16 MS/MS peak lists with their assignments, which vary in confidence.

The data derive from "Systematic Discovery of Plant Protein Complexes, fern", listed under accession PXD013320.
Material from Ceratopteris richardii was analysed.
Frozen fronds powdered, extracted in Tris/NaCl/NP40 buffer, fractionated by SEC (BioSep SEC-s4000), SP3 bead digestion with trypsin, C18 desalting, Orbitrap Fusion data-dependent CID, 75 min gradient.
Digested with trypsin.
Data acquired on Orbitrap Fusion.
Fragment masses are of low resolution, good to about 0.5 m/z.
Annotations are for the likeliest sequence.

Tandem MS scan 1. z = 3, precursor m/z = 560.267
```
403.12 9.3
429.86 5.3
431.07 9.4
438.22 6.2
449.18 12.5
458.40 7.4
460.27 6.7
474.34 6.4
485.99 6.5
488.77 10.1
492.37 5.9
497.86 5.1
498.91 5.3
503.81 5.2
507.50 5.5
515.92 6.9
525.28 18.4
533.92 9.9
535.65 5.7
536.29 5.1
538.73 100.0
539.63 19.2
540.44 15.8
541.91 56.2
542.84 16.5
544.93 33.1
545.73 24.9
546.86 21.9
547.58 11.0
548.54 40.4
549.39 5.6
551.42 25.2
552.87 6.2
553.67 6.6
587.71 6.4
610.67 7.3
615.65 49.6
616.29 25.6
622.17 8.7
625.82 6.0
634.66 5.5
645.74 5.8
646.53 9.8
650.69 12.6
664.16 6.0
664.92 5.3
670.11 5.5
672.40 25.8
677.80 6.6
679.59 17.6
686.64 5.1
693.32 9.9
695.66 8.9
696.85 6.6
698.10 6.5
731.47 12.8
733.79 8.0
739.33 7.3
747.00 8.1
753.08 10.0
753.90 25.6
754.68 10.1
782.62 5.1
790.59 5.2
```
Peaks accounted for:
- y10^2, 615.65
- b10^2, 548.54
- y11^2, 672.40
- y12^2, 753.90
- b12^2, 679.59
- b13^2, 753.08
Candidate sequences:
1. GDYLPVHDTPFDFR (confidence 98%)
Mods: none
Chemical formula: C78H107N19O23
Monoisotopic mass: 1677.7787 Da
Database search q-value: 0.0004
Observed mass: 1677.779 Da

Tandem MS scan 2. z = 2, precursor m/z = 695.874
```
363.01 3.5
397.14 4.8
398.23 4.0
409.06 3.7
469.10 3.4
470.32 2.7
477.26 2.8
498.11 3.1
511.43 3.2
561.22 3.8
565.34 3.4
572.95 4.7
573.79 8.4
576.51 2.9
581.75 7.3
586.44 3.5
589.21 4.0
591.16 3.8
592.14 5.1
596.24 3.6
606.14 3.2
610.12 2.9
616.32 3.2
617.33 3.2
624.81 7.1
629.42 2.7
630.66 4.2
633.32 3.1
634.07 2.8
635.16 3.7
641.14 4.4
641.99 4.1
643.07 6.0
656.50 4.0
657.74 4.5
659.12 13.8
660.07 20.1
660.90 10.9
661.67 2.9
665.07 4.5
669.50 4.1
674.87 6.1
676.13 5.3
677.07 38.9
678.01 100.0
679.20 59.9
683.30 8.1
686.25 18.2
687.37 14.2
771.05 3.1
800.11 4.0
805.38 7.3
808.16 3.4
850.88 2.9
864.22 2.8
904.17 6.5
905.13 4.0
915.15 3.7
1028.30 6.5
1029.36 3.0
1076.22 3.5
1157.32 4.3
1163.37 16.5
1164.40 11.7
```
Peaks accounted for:
- y11, 1163.37
- y11 13C, 1164.40
- b10, 1028.30
- b11, 1157.32
- y5, 589.21
- b9, 915.15
- y3, 363.01
- b5-H2O, 469.10
- b10 13C, 1029.36
Candidate sequences:
1. NISTAVSEILESK (confidence 98%)
Mods: none
Chemical formula: C59H103N15O23
Monoisotopic mass: 1389.7351 Da
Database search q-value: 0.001
Protein match: L-dopachrome isomerase (KP509_34G071900, A0A8T2QMD4)
Taxon: Ceratopteris richardii
Observed mass: 1389.733 Da

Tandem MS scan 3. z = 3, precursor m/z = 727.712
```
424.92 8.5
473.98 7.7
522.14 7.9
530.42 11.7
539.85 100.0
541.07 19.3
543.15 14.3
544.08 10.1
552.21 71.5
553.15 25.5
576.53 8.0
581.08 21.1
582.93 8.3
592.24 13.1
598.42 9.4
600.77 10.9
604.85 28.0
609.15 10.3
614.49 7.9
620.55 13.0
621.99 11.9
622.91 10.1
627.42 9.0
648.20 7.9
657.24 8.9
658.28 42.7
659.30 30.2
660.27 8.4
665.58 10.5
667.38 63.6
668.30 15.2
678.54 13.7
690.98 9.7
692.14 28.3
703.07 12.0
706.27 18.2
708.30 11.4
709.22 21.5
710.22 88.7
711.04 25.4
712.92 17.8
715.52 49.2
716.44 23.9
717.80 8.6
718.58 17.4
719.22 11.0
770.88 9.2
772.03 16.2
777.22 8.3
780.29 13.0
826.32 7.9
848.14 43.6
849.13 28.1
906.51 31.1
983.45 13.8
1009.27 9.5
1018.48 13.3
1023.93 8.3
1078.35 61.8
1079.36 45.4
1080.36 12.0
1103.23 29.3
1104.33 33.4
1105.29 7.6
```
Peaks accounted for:
- y10^2, 539.85
- b11^2, 552.21
- y13^2, 667.38
- y10, 1078.35
- y10 13C, 1079.36
- b8, 848.14
- b11, 1103.23
- b8 13C, 849.13
- y5-H2O or b11-H2O^2, 543.15
- b14^2, 678.54
- y15^2, 780.29
- b6, 621.99
- b7, 719.22
- b12^2, 600.77
- y4, 473.98
Candidate sequences:
1. GQGHEIPEPGTPGVTYSTLLK (confidence 90%)
Mods: none
Chemical formula: C97H153N25O32
Monoisotopic mass: 2180.1113 Da
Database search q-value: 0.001
Protein match: heme oxygenase (biliverdin-producing) (KP509_35G031700, A0A8T2QF15)
Taxon: Ceratopteris richardii
Observed mass: 2180.114 Da

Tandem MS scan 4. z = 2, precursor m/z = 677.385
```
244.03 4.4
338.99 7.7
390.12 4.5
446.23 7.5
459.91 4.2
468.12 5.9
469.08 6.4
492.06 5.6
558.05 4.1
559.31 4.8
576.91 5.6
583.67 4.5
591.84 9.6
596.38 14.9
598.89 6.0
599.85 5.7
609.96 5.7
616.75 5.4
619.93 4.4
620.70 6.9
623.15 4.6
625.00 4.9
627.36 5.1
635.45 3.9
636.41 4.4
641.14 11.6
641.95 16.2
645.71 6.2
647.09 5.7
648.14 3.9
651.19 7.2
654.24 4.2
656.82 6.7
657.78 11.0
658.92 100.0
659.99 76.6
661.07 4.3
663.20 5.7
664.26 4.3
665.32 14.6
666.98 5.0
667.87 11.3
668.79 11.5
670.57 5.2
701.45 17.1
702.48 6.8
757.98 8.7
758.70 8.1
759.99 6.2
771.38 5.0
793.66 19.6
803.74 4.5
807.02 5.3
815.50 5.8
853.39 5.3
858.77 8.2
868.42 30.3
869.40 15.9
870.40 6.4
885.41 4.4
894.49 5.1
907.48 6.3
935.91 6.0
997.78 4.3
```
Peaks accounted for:
- y8, 868.42
- y8 13C, 869.40
- b6-NH3, 665.32
- y4, 446.23
- b4-NH3, 469.08
- b4-H2O, 468.12
- y7, 771.38
- y5, 559.31
Candidate sequences:
1. ELNEPVIILADK (confidence 90%)
Mods: none
Chemical formula: C61H104N14O20
Monoisotopic mass: 1352.7551 Da
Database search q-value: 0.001
Protein match: Uncharacterized protein (KP509_03G026300, A0A8T2V4Z3)
Taxon: Ceratopteris richardii
Observed mass: 1352.755 Da

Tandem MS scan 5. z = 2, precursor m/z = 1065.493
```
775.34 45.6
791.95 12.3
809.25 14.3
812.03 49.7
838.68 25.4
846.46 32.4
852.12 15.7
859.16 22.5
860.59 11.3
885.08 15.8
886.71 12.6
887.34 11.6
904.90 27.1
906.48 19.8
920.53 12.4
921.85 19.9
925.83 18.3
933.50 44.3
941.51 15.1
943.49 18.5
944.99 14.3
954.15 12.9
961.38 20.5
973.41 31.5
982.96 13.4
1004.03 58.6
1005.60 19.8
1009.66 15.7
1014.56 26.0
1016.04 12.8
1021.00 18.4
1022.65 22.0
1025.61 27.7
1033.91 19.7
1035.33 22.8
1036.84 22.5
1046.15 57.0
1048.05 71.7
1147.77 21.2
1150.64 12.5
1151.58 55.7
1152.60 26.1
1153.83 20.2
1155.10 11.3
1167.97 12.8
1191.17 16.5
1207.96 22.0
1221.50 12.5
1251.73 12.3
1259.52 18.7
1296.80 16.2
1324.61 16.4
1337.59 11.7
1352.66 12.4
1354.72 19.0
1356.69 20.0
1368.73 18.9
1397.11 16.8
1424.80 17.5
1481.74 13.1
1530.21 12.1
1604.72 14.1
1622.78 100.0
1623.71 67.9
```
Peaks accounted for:
- y16, 1622.78
- y16 13C, 1623.71
- y11, 1151.58
- y16^2, 812.03
- y7, 775.34
- y9, 933.50
- y8, 846.46
- y11 13C, 1152.60
- b9-H2O, 961.38
- b13-H2O, 1337.59
Candidate sequences:
1. TYGWPSSTVFASAPVSDSDR (confidence 90%)
Mods: none
Chemical formula: C94H136N24O33
Monoisotopic mass: 2128.9702 Da
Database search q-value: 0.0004
Protein match: Haloacid dehalogenase-like hydrolase domain-containing protein (KP509_13G097400, A0A8T2TNR3)
Taxon: Ceratopteris richardii
Observed mass: 2128.971 Da

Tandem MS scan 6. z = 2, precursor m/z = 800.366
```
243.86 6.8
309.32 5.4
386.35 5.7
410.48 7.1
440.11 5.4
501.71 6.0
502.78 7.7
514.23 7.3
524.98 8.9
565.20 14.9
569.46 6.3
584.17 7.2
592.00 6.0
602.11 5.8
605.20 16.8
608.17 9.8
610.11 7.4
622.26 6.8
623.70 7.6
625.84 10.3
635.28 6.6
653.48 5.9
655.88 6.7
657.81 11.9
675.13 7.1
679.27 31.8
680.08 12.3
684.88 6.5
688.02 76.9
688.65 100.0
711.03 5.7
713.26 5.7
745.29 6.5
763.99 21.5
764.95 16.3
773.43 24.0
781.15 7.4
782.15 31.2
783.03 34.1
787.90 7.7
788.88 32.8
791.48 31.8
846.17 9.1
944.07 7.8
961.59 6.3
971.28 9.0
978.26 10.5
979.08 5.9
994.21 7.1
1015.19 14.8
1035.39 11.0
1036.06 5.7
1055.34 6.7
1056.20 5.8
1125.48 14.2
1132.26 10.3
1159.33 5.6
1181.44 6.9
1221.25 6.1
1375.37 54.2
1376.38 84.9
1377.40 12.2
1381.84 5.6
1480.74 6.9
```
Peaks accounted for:
- y13^2, 688.65
- y13, 1375.37
- parent-H2O^2, 791.48
- y13-H2O^2, 679.27
- b6-NH3, 605.20
- b5, 565.20
- b10, 1125.48
- y10, 1035.39
- y9, 978.26
- b9, 994.21
- b6, 622.26
- y9 13C, 979.08
Candidate sequences:
1. SHPQDGPQFMAADAK (confidence 90%)
Mods: none
Chemical formula: C68H102N20O23S
Monoisotopic mass: 1598.7147 Da
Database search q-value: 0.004
Protein match: Thioredoxin domain-containing protein (KP509_36G009200, A0A8T2QAN1)
Taxon: Ceratopteris richardii
Observed mass: 1598.717 Da

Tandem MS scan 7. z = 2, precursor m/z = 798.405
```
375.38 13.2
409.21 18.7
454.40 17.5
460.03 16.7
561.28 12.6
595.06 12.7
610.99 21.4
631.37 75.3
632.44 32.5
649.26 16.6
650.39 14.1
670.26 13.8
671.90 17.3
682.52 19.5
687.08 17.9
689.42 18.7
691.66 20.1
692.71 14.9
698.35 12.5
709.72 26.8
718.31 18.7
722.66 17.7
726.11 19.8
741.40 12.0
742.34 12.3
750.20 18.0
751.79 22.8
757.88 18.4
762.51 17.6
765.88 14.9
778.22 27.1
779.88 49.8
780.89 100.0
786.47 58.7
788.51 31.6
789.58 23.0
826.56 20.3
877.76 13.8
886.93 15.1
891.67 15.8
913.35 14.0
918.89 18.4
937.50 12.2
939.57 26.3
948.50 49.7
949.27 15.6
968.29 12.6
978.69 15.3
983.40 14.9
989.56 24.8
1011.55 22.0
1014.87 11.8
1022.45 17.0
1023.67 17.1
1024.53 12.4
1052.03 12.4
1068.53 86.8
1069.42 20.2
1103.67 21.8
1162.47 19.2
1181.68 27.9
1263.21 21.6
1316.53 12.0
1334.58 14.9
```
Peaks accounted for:
- y12, 1068.53
- y13, 1181.68
- y11, 1011.55
- y12 13C, 1069.42
- y15^2, 691.66
- y3, 409.21
- b15, 1334.58
- y10-NH3, 937.50
Candidate sequences:
1. TLLSIGGGGSDASAFSR (confidence 90%)
Mods: none
Chemical formula: C67H110N20O25
Monoisotopic mass: 1594.7951 Da
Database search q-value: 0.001
Protein match: GH18 domain-containing protein (KP509_01G059200, A0A8T2VHD0)
Taxon: Ceratopteris richardii
Observed mass: 1594.795 Da

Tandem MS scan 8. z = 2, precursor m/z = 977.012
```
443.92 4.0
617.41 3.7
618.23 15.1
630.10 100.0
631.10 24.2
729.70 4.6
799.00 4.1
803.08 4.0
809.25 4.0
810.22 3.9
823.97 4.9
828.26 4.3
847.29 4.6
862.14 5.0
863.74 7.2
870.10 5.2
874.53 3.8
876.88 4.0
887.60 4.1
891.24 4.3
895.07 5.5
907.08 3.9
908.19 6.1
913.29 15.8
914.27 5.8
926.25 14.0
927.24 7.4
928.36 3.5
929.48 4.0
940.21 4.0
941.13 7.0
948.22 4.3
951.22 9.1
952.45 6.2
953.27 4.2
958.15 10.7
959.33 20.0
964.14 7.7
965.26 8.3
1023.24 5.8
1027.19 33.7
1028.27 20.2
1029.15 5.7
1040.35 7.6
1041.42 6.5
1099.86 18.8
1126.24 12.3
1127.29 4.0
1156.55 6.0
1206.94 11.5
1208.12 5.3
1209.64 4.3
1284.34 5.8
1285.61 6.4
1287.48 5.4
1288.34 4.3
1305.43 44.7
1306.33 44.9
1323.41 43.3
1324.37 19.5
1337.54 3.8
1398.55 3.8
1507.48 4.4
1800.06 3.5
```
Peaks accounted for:
- y5, 630.10
- b14-H2O, 1305.43
- b14, 1323.41
- y10, 1027.19
- y5 13C, 631.10
- y10 13C, 1028.27
- b14 13C, 1324.37
- y8, 913.29
- b9, 926.25
- y11, 1126.24
- b10-H2O, 965.26
- b11, 1040.35
- b9 13C, 927.24
- b9-H2O, 908.19
- y13, 1284.34
- y8 13C, 914.27
- b8-H2O, 809.25
- y11 13C, 1127.29
Candidate sequences:
1. EVDIVISAVGGPSVPEQEK (confidence 90%)
Mods: none
Chemical formula: C85H141N21O31
Monoisotopic mass: 1952.0102 Da
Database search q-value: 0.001
Protein match: NmrA-like domain-containing protein (KP509_04G042100, A0A8T2USD5)
Taxon: Ceratopteris richardii
Observed mass: 1952.009 Da

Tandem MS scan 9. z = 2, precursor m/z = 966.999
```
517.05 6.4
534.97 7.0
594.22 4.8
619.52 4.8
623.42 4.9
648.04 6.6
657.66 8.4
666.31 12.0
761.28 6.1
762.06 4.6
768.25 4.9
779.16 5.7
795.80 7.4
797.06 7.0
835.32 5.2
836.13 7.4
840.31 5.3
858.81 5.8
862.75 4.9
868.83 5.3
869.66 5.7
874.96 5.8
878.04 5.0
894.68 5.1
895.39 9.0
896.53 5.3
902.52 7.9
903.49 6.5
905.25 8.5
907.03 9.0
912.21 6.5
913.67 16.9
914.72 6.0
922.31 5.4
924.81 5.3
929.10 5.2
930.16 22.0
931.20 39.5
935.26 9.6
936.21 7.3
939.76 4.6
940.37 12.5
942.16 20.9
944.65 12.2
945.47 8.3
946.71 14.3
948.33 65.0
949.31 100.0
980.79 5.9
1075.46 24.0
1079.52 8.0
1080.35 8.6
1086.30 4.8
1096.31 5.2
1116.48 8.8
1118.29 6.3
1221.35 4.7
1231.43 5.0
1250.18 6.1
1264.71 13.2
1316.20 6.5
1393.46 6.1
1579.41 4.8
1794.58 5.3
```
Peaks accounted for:
- y5, 666.31
- y8, 935.26
- b10-NH3, 1080.35
- b10-H2O, 1079.52
- y7, 836.13
- y8 13C, 936.21
- y5-H2O, 648.04
- y6-H2O, 761.28
- y6, 779.16
Candidate sequences:
1. GQELLDQLTVGLQDFEK (confidence 90%)
Mods: none
Chemical formula: C85H137N21O30
Monoisotopic mass: 1931.9840 Da
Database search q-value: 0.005
Protein match: peptidylprolyl isomerase (KP509_32G007000, A0A8T2QSX5)
Taxon: Ceratopteris richardii
Observed mass: 1931.983 Da

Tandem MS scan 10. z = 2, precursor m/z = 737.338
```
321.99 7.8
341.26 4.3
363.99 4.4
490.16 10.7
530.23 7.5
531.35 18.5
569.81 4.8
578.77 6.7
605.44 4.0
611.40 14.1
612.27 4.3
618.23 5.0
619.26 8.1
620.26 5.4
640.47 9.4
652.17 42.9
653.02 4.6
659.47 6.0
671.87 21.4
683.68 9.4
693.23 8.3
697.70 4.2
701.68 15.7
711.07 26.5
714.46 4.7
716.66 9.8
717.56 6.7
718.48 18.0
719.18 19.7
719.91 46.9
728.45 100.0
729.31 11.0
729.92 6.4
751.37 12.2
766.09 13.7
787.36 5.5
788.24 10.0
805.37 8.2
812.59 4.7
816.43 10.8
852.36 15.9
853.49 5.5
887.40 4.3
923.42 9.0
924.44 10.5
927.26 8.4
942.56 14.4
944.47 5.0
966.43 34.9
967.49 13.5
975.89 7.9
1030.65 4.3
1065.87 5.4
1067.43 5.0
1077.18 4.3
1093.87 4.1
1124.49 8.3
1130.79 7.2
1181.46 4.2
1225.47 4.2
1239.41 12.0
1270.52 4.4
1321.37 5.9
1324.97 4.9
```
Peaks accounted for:
- parent-H2O^2, 728.45
- y6, 652.17
- y9, 966.43
- y8, 852.36
- y12-H2O^2, 611.40
- y9 13C, 967.49
- y7, 751.37
- y12, 1239.41
- b5-H2O, 490.16
- b9, 923.42
- y11, 1124.49
- b8-NH3, 805.37
- a3, 321.99
- y8 13C, 853.49
- y10, 1067.43
- y6 13C, 653.02
- b12-NH3, 1181.46
Candidate sequences:
1. YADGTNTVTGMSTR (confidence 99%)
Mods: none
Chemical formula: C59H96N18O24S
Monoisotopic mass: 1472.6566 Da
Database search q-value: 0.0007
Protein match: Thylakoid lumenal protein TL20.3, chloroplastic (KP509_20G040100, A0A8T2SHX8)
Taxon: Ceratopteris richardii
Observed mass: 1472.661 Da

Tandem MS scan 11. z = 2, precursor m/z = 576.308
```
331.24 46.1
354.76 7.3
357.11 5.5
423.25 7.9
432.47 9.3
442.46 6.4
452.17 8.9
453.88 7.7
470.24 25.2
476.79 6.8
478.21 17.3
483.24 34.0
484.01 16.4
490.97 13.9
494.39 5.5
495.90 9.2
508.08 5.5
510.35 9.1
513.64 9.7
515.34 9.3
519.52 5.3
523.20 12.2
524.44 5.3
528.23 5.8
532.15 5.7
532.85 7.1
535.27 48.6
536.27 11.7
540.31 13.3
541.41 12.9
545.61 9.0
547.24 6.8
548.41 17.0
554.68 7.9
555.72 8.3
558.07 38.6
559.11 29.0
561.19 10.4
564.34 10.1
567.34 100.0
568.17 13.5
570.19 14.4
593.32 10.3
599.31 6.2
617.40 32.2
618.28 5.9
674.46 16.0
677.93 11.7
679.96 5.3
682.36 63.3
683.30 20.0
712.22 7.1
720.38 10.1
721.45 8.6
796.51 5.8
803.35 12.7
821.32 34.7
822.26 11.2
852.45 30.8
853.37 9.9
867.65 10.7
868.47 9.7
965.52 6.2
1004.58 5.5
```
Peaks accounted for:
- parent-H2O^2, 567.34
- y6, 682.36
- y5, 535.27
- y3, 331.24
- b8, 821.32
- y9^2, 483.24
- b6, 617.40
- y8, 852.45
- b5, 470.24
- y6 13C, 683.30
- y4, 478.21
- b7, 674.46
- b8-H2O, 803.35
- y5 13C, 536.27
- b8 13C, 822.26
- y8 13C, 853.37
- b5-H2O, 452.17
- y9, 965.52
- b6-H2O, 599.31
- b6 13C, 618.28
- b4, 357.11
Candidate sequences:
1. ADLGLFGFPSK (confidence 99%)
Mods: none
Chemical formula: C55H82N12O15
Monoisotopic mass: 1150.6023 Da
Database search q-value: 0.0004
Observed mass: 1150.601 Da

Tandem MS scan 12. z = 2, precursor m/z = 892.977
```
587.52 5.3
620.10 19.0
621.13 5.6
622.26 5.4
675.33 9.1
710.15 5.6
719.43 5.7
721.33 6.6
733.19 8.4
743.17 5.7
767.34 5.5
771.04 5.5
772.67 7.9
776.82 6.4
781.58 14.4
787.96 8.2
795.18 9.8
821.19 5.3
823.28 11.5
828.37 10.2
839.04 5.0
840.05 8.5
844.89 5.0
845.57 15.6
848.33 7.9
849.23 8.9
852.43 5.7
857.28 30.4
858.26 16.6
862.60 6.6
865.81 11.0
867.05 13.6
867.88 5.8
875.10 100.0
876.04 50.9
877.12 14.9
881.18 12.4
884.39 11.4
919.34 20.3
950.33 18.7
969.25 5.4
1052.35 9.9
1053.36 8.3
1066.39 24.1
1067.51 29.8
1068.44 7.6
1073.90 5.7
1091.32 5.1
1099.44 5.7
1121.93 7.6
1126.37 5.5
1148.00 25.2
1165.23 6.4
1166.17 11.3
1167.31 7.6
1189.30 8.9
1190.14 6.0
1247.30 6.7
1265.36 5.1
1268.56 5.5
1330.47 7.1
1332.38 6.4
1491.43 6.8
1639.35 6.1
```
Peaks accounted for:
- y10, 1066.39
- y9, 919.34
- y6, 620.10
- b9, 1052.35
- y7, 733.19
- b9 13C, 1053.36
- y12, 1330.47
- b6, 719.43
- y6 13C, 621.13
Candidate sequences:
1. ILVETYFADIPSAAFK (confidence 65%)
2. ILVETYFADIPAAAYK (confidence 25%)
The fragments do not clearly separate these candidates.
Observed mass: 1783.939 Da

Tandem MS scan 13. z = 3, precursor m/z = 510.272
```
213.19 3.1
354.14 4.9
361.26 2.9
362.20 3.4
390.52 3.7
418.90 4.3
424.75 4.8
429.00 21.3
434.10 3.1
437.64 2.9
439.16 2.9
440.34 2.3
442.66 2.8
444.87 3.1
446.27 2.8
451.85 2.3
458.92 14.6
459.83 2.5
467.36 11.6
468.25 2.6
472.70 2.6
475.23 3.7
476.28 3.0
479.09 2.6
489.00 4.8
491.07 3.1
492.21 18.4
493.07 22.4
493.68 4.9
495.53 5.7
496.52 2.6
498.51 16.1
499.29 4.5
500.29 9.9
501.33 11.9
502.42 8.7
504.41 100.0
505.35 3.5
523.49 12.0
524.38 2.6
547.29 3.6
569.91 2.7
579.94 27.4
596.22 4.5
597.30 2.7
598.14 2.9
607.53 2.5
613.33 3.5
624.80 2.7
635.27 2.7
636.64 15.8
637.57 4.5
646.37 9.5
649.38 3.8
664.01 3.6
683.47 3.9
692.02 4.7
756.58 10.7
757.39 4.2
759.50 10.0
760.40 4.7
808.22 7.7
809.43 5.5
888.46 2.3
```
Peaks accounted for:
- parent-H2O^3, 504.41
- y9^2, 579.94
- y10^2, 636.64
- y7^2, 458.92
- y8^2, 523.49
- b4-NH3, 467.36
- b5, 613.33
- b4-NH3 13C, 468.25
Candidate sequences:
1. QEILEYELNLHK (confidence 98%)
Mods: none
Chemical formula: C69H109N17O22
Monoisotopic mass: 1527.7933 Da
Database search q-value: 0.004
Protein match: Pesticidal crystal protein domain-containing protein (KP509_17G043800, A0A8T2STV0)
Taxon: Ceratopteris richardii
Observed mass: 1527.794 Da

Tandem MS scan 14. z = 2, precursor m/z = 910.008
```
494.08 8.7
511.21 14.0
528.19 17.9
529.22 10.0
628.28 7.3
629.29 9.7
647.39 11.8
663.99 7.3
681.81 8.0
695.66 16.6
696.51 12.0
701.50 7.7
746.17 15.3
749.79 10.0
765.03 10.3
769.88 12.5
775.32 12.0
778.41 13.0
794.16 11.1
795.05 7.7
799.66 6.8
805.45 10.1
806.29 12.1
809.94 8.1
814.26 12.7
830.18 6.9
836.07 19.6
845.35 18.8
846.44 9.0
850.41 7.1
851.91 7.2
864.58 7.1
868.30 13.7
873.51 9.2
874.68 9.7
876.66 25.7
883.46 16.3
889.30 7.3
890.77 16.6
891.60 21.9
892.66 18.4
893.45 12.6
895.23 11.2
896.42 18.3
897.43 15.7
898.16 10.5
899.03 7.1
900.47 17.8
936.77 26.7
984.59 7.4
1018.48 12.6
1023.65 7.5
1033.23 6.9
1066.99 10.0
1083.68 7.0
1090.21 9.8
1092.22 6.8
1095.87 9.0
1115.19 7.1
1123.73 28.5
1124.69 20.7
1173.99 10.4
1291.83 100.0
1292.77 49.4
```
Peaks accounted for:
- y12, 1291.83
- y12 13C, 1292.77
- y10, 1123.73
- y10 13C, 1124.69
- b5, 528.19
- b5-NH3, 511.21
- b8-H2O, 775.32
- y5, 629.29
- y7, 799.66
Candidate sequences:
1. NADNLPAPQVVAQLLQK (confidence 90%)
Mods: none
Chemical formula: C80H135N23O25
Monoisotopic mass: 1817.9999 Da
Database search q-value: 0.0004
Protein match: glucan endo-1,3-beta-D-glucosidase (KP509_29G070700, A0A8T2R9W6)
Taxon: Ceratopteris richardii
Observed mass: 1818.001 Da

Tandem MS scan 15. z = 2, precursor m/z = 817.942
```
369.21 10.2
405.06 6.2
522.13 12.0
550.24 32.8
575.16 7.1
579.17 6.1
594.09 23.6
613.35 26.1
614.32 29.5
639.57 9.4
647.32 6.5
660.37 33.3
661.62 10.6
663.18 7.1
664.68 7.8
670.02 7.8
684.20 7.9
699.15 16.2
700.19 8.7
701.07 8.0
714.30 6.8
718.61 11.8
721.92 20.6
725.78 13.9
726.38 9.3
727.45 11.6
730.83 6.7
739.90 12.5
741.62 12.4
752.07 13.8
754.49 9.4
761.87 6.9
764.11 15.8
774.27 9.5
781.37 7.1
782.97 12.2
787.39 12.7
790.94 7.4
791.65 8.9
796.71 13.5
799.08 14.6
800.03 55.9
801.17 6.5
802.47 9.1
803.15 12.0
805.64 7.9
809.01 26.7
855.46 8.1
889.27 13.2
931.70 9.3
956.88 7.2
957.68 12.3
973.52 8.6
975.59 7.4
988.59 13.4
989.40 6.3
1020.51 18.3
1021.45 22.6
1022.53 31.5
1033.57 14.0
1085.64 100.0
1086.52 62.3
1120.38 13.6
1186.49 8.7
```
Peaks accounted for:
- y11, 1085.64
- y11 13C, 1086.52
- y6, 660.37
- b5, 550.24
- parent-H2O^2, 809.01
- y12^2, 594.09
- y10, 988.59
- y14^2, 739.90
- a5, 522.13
- y9, 931.70
- y12, 1186.49
- b10, 975.59
- b6, 647.32
- y10 13C, 989.40
Candidate sequences:
1. GVYETPGGTILTTAVR (confidence 90%)
Mods: none
Chemical formula: C72H119N19O24
Monoisotopic mass: 1633.8675 Da
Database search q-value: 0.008
Protein match: argininosuccinate synthase (KP509_16G053400, A0A8T2T0D4)
Taxon: Ceratopteris richardii
Observed mass: 1633.869 Da

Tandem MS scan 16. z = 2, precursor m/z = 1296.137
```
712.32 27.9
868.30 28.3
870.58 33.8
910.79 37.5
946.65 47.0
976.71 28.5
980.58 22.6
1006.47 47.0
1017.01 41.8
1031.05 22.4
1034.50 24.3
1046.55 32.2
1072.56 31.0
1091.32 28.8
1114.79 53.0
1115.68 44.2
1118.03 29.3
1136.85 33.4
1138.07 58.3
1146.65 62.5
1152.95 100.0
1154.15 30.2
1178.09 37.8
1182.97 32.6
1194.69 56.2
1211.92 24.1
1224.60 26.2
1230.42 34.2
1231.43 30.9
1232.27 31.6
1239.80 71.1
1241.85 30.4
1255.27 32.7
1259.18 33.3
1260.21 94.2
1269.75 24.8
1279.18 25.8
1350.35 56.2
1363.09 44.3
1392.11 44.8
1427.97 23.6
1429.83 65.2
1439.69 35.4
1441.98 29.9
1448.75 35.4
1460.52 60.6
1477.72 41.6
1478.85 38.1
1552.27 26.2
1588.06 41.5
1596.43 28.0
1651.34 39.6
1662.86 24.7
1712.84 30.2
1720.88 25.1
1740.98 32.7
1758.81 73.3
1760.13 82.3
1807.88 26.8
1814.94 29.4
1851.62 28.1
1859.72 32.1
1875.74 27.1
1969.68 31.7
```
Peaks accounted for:
- y17, 1758.81
- y22^2, 1146.65
- y14, 1477.72
- y14 13C, 1478.85
- b14, 1439.69
- y18, 1859.72
- b17, 1712.84
Candidate sequences:
1. DALFDIGTPSPILVSEGANTM[Oxidation]DVGR (confidence 90%)
Mods: oxidation on M21
Chemical formula: C111H179N29O40S
Monoisotopic mass: 2590.2585 Da
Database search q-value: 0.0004
Protein match: 2-hydroxyacyl-CoA lyase (KP509_25G075700, A0A8T2RUJ0)
Taxon: Ceratopteris richardii
Observed mass: 2590.259 Da